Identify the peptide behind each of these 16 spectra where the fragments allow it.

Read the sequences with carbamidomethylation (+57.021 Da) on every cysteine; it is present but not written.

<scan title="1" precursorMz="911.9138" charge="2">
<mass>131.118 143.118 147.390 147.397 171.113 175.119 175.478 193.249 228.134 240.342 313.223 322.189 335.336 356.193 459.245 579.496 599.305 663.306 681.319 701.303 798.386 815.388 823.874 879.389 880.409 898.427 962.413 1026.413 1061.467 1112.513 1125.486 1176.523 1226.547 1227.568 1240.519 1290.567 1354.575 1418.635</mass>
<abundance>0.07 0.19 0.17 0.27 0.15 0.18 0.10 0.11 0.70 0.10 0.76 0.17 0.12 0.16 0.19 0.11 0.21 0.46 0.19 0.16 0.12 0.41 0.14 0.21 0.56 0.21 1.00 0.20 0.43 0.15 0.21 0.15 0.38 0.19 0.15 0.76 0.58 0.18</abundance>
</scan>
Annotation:
143.118 a2
171.113 b2
175.119 y1
228.134 b3
322.189 y2
356.193 IQN internal
459.245 y3
599.305 y5-CH4SO
663.306 y5
681.319 b7-NH3
815.388 y7-CH4SO
879.389 y7
962.413 y8-CH4SO
1026.413 y8
1125.486 y9
1240.519 y10
1354.575 y11
Interpretation: IGGIQNDVM(ox)SEGM(ox)HFR
Posterior probability: 99%
Also possible: none

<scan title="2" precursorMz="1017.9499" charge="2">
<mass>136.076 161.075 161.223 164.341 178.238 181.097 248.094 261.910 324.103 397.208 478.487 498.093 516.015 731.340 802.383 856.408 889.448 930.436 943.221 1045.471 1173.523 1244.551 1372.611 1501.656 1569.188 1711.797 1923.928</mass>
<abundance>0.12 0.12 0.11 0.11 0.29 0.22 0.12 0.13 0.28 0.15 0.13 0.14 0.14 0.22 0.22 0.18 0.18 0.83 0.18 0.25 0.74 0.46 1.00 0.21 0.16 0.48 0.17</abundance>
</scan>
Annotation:
136.076 immonium Y
324.103 b2
397.208 PLEG internal
731.340 y9
802.383 y10
856.408 y21²⁺
930.436 y12
1045.471 y13
1173.523 y15
1244.551 y16
1372.611 y18
1501.656 y19
1711.797 y21
Interpretation: YCPLEGAAGADGAAGGAGGEAGR
Posterior probability: 90%
Also possible: none

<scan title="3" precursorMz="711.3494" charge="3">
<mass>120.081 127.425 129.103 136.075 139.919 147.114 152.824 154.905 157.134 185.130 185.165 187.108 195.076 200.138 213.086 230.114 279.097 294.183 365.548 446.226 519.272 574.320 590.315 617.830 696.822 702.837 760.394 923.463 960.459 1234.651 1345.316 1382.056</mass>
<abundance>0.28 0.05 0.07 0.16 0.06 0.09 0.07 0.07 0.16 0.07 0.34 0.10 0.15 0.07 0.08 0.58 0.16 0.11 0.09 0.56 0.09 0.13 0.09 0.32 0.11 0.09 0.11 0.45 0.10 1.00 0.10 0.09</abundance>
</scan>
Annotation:
120.081 immonium F
129.103 y1-H2O
136.075 immonium Y
147.114 y1
187.108 VS internal
213.086 b2-NH3
230.114 b2
279.097 YD internal
446.226 y4
574.320 y5
617.830 y10²⁺
760.394 y6
923.463 y7
1234.651 y10
Interpretation: TQYDVSGFPTIYWKPSDK
Posterior probability: 90%
Also possible: none

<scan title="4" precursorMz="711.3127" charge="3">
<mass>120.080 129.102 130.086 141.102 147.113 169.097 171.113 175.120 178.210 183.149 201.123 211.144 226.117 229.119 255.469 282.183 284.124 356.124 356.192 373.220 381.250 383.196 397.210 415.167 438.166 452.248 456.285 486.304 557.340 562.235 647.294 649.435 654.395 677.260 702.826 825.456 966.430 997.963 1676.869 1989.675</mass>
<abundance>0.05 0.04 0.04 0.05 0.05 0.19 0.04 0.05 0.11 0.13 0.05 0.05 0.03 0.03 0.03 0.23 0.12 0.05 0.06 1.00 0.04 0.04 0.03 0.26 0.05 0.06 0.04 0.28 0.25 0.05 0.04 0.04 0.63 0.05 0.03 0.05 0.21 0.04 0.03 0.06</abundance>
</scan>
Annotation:
120.080 immonium F
141.102 PA-CO internal
169.097 PA internal
175.120 y1
183.149 LP-CO internal
201.123 a2
211.144 LP internal
226.117 GPA internal
229.119 b2
282.183 PAL internal
284.124 DPA internal
356.192 y3-NH3
373.220 y3
397.210 b4
415.167 DPAM internal
486.304 y4
557.340 y5
562.235 PAMDF internal
654.395 y6
677.260 PAMDFD internal
825.456 y8
Interpretation: IDPAMDFDGDDDNGPALPTR
Posterior probability: 90%
Also possible: none

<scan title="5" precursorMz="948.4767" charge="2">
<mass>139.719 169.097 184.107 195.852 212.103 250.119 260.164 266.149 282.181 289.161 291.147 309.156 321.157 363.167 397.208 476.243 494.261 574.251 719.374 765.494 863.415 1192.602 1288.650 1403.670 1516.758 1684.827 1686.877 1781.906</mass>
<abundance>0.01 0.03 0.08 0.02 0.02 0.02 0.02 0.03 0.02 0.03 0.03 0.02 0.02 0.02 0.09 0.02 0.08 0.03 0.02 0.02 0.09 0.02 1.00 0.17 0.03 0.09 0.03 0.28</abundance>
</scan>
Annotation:
169.097 PA internal
184.107 a2
212.103 b2
266.149 PPA internal
282.181 PAL internal
289.161 y3
291.147 b3-H2O
309.156 b3
363.167 b4-NH3
397.208 PALD internal
476.243 b5-NH3
494.261 PPALD internal
719.374 y7
863.415 y9
1288.650 y13
1403.670 y14
1516.758 y15
1684.827 y17
1781.906 y18
Interpretation: NPPALDPSLQGSSLTEGGR
Posterior probability: 99%
Also possible: none

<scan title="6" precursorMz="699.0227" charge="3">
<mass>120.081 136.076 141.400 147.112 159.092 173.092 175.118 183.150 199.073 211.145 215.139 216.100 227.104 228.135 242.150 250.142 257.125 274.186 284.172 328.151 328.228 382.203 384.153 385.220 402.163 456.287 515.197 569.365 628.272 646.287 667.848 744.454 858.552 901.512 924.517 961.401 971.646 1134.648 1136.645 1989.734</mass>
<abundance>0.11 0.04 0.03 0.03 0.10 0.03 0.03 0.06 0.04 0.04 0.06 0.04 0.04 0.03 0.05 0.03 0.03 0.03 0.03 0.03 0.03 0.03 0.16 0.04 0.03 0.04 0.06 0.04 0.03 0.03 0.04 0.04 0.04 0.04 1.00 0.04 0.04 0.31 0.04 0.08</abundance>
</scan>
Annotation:
147.112 y1
159.092 immonium W
183.150 PL-CO internal
211.145 PL internal
215.139 TL internal
216.100 SQ internal
227.104 EP internal
284.172 y2
328.151 PET internal
384.153 b4-H2O
385.220 y3
402.163 b4
515.197 b5-H2O
628.272 b6-H2O
646.287 b6
924.517 y8
961.401 b8
1134.648 y10
Interpretation: EGSQMIWEPLPETLVTHK
Posterior probability: 90%
Also possible: none

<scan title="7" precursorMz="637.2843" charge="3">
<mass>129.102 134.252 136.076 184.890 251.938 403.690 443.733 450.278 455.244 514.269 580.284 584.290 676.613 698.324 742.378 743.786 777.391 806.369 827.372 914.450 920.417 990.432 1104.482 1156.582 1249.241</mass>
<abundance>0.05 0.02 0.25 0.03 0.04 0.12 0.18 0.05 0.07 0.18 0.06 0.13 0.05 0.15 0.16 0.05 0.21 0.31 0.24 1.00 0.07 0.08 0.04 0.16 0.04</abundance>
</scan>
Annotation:
129.102 y1-H2O
136.076 immonium Y
403.690 y7²⁺
455.244 b4
580.284 y5
584.290 b5
698.324 b6
742.378 y7-CH4SO
806.369 y7
827.372 b7
920.417 y8
990.432 b8
1104.482 b9
Interpretation: HFGLENEYNPETM(ox)ANK
Posterior probability: 90%
Also possible: none

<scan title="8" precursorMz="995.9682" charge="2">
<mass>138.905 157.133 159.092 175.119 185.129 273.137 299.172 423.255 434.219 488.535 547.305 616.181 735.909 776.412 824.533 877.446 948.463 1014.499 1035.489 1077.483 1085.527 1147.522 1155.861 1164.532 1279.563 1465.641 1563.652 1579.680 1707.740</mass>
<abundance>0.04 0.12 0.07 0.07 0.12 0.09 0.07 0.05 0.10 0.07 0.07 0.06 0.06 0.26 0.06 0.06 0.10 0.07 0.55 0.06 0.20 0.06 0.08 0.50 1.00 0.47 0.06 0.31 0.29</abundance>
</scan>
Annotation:
157.133 a2
159.092 immonium W
175.119 y1
185.129 b2
434.219 y3
547.305 y4
776.412 y6
948.463 y8
1035.489 y9
1147.522 y10-NH3
1164.532 y10
1279.563 y11
1465.641 y12
1579.680 y13
1707.740 y15
Interpretation: AIVGANWDESGDTQIQMR
Posterior probability: 99%
Also possible: none

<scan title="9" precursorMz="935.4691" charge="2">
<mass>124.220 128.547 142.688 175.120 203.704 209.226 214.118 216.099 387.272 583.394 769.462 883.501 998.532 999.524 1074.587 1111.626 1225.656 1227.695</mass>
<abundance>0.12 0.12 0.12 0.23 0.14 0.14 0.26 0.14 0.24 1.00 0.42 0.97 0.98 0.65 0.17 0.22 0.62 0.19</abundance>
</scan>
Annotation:
175.120 y1
214.118 b2
216.099 NT internal
387.272 y3
583.394 y5
769.462 y7
883.501 y8
998.532 y9
1111.626 y10
1225.656 y11
Interpretation: VNTDSQNLDNGEPVVLR
Posterior probability: 99%
Also possible: none

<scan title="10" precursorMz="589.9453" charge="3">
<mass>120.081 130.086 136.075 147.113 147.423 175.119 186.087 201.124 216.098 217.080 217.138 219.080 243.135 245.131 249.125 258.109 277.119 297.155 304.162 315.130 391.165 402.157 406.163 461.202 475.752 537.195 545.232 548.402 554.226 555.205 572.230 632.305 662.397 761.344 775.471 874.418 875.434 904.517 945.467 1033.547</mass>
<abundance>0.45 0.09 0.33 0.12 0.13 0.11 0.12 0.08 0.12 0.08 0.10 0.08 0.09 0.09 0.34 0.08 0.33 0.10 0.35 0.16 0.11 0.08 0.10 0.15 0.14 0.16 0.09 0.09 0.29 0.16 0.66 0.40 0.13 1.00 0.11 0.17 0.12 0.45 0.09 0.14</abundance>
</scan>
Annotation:
136.075 immonium Y
175.119 y1
217.138 a2
245.131 b2
304.162 y2
402.157 y3-NH3
632.305 y5
761.344 y6
874.418 y7
945.467 y8
Interpretation: MLDVSYNALENVDER
Posterior probability: 99%
Also possible: none

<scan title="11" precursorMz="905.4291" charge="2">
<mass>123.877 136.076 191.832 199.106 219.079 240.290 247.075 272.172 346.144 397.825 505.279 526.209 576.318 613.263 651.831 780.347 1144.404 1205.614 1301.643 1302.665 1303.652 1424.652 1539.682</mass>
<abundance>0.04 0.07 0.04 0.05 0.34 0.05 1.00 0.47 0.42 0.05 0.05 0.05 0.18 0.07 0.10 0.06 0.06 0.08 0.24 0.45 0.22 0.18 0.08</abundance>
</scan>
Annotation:
136.076 immonium Y
199.106 PT internal
219.079 a2
247.075 b2
346.144 b3
505.279 y4
576.318 y5
1301.643 y12
Interpretation: DMVYPTDNNAIAMVQK
Posterior probability: 90%
Also possible: none

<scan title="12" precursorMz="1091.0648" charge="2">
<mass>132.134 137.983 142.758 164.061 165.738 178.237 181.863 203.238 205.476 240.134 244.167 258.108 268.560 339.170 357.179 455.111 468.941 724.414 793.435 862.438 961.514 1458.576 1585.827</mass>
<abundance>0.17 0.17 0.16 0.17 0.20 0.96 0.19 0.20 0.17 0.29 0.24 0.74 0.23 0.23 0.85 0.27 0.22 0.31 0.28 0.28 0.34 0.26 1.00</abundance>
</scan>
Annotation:
240.134 PAA internal
244.167 y2
258.108 b2
339.170 b3-H2O
357.179 b3
862.438 y8
961.514 y9
1585.827 y15
Interpretation: QEVPAAPVQSNVVSDIMATPK
Posterior probability: 90%
Also possible: none

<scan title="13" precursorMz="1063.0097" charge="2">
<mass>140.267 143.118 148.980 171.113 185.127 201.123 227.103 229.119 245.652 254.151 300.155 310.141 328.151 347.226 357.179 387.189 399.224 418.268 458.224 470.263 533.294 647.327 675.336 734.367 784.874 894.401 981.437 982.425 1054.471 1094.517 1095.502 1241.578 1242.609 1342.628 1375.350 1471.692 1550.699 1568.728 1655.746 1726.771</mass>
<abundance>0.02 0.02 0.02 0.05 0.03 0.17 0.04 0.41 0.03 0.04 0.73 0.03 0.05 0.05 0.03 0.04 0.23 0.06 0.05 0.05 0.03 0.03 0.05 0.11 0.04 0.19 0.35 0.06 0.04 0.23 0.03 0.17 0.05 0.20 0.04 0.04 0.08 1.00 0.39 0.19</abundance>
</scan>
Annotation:
143.118 AV-CO internal
171.113 AV internal
185.127 IA internal
201.123 a2
227.103 PE internal
229.119 b2
300.155 b3
310.141 PET-H2O internal
328.151 PET internal
347.226 y3
387.189 DASI internal
399.224 b4
418.268 y4
470.263 b5
533.294 y5
647.327 y6
675.336 PETFLS internal
734.367 y7
784.874 y14²⁺
894.401 y8
981.437 y9
1094.517 y10
1241.578 y11
1342.628 y12
1471.692 y13
1550.699 y14-H2O
1568.728 y14
1655.746 y15
1726.771 y16
Interpretation: DIAVASPETFLSCSNDASIK
Posterior probability: 99%
Also possible: none

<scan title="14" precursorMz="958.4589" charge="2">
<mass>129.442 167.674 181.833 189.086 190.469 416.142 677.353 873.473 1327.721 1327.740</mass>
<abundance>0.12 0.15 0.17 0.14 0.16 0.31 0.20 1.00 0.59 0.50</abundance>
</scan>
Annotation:
416.142 QGDD internal
677.353 y7
873.473 y9
1327.721 y13
Interpretation: (ac)-MQGDDPPFLPVGTDVSAK
Posterior probability: 60%
Also possible: none

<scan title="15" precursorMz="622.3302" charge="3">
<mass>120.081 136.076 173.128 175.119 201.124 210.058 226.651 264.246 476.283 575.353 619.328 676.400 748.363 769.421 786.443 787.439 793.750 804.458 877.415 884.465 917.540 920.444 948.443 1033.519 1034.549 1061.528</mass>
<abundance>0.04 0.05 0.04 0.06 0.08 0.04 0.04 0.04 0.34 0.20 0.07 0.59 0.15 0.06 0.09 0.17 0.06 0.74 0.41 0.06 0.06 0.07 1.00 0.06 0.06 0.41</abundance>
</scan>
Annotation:
136.076 immonium Y
173.128 TV-CO internal
175.119 y1
201.124 TV internal
476.283 y4
575.353 y5
676.400 y6
748.363 b6
786.443 y7-H2O
787.439 y7-NH3
804.458 y7
917.540 y8
920.444 a8
948.443 b8
1061.528 b9
Interpretation: ARDIYEEAIQTVTTVR
Posterior probability: 99%
Also possible: none

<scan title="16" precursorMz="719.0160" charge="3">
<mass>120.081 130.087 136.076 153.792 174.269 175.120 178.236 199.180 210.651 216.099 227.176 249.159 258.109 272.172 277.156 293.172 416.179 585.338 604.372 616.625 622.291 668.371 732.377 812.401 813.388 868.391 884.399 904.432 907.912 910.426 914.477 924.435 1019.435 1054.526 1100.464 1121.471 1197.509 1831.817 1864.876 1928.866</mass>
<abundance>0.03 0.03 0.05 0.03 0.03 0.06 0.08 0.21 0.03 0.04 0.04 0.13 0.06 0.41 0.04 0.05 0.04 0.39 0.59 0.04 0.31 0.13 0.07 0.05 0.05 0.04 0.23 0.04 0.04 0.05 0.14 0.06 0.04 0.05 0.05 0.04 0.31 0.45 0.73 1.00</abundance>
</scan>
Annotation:
175.120 y1
199.180 a2
227.176 b2
293.172 y5²⁺
585.338 y5
668.371 y6-CH4SO
732.377 y6
904.432 y8
907.912 y16-NH3²⁺
1019.435 y9
1831.817 y16
1864.876 y17-CH4SO
1928.866 y17
Interpretation: LLPPLRDTDDDGDM(ox)PELAR
Posterior probability: 90%
Also possible: none

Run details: Organisms in this study: Spodoptera frugiperda and Trichoplusia ni. Digestion enzyme: trypsin. These are deconvoluted peaks, so an ion of higher charge, the precursor included, can appear at its 1+ m/z.